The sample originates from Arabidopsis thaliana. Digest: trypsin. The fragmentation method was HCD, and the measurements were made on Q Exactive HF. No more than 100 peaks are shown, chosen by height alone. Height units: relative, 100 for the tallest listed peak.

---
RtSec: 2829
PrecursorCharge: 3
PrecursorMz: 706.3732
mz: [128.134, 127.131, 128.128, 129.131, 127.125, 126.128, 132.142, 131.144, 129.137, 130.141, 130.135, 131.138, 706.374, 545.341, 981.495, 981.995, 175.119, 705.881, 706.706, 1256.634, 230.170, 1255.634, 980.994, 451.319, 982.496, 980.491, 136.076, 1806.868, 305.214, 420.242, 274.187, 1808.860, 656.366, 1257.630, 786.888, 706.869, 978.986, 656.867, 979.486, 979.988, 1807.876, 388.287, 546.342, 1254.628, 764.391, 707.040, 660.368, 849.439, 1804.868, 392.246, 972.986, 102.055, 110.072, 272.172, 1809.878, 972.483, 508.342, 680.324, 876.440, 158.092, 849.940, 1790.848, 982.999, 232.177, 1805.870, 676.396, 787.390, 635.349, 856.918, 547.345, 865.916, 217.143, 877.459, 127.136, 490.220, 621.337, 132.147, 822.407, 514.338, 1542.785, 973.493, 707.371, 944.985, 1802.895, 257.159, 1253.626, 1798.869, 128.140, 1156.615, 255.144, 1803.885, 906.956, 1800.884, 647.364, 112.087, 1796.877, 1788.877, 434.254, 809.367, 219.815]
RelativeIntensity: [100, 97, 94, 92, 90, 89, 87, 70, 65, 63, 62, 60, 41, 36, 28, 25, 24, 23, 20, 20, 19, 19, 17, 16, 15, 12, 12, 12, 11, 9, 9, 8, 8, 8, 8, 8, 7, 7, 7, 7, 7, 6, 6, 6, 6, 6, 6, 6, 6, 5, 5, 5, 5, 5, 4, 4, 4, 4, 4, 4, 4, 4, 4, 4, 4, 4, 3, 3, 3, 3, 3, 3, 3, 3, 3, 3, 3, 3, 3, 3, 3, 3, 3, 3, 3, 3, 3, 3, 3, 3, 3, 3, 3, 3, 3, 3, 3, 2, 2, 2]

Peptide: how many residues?
A total of 13 residues.

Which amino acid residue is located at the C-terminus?
R, that is, arginine.

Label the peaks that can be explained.
y1 +R	175.119
y2 +V	274.187
y5 +ASL	545.341
y6 +D	660.368
y8 +SE	876.440
y12++	849.439
b1 +[+304.2071]-D	420.242
b3 +ME	680.324
b4 +E	809.367
b5++ +K[+304.2071]	621.337
b8++ +SED	786.888
b9++ +A	822.407
b10++ +S	865.916
y1-NH3	158.092
y2-NH3	257.159
b10-H2O++	856.918
a1	392.246
parent+++	706.374
immonium E	102.055
immonium R-NH3	112.087
tag ion	305.214
tag reporter	126.128
tag reporter	127.125
tag reporter	127.131
tag reporter	127.136
tag reporter	128.128
tag reporter	128.134
tag reporter	128.140
tag reporter	129.131
tag reporter	129.137
tag reporter	130.135
tag reporter	130.141
tag reporter	131.138
tag reporter	131.144
tag reporter	132.142
tag reporter	132.147
y5 13C	546.342
y5 13C2	547.345
parent+++ 13C	706.706
parent+++ 13C2	707.040
parent+++ 13C3	707.371
b8++ 13C	787.390
y12++ 13C	849.940

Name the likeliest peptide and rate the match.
{"[+304.2071]-DMEEK[+304.2071]SEDASLVR": 0.99}

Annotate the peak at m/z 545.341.
The ion at m/z 545.341 is y5, corresponding to the last 5 residues (ASLVR), charge 1+.

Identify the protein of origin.
DNA gyrase subunit A, chloroplastic/mitochondrial (AXX17_At3g10540, A0A178VFQ6), residues 807 to 819.